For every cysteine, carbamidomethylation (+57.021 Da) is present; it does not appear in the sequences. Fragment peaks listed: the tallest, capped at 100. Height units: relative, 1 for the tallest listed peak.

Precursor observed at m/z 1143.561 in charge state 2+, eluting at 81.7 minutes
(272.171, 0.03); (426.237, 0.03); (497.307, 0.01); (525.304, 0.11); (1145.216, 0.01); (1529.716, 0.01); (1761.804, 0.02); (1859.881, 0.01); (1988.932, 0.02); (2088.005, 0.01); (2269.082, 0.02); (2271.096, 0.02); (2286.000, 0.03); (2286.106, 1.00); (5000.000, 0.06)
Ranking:
1. TPVQIPANAEECVLTEFDPR (prob. 60%)
2. something else (prob. 40%)
Matched peaks:
272.171,y2
426.237,b4
1988.932,y17
2088.005,y18
2286.106,precursor

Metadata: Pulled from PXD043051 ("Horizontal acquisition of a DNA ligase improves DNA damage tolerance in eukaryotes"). Sampled organism(s): Adineta vaga. Sample details: material: whole animal soluble protein extract. Cleaved with trypsin. Source instrument: timsTOF Pro.